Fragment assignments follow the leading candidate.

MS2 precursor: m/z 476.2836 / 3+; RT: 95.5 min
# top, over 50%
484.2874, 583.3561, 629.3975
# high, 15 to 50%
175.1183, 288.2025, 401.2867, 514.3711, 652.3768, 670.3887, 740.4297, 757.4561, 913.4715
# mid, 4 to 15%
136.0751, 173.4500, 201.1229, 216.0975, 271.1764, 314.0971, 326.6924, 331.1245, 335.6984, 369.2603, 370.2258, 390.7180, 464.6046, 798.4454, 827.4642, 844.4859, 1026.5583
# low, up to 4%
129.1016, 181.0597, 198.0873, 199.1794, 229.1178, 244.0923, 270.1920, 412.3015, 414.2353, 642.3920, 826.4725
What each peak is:
mz,ion
175.1183,y1
198.0873,internal SQ-H2O
201.1229,internal DL-CO
216.0975,internal SQ
229.1178,internal DL
244.0923,internal QD
270.1920,b2
271.1764,y2-NH3
288.2025,y2
326.6924,b6-H2O 2+
331.1245,internal SQD
335.6984,b6 2+
369.2603,b3
370.2258,y6-H2O 2+
390.7180,b7-H2O 2+
401.2867,y3
414.2353,y7-NH3 2+
484.2874,b4
514.3711,y4
583.3561,b5
629.3975,y5
642.3920,a6
652.3768,b6-H2O
670.3887,b6
740.4297,y6-NH3
757.4561,y6
798.4454,b7
826.4725,y7-H2O
827.4642,y7-NH3
844.4859,y7
913.4715,b8
1026.5583,b9
Suggested sequence: RLVDVSQDLIIR
Certainty: 99%
Modifications: none
Molecular formula: C62H111N19O19
Calculated monoisotopic mass: 1425.8304 Da
Mass error: -1.0 ppm
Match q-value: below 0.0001
Precursor neutral mass: 1425.829 Da

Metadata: Sample details: material: cell lysate; treatment: vehicle (DMSO); time: 4 h. The protease here was trypsin. Which instrument? Orbitrap Fusion.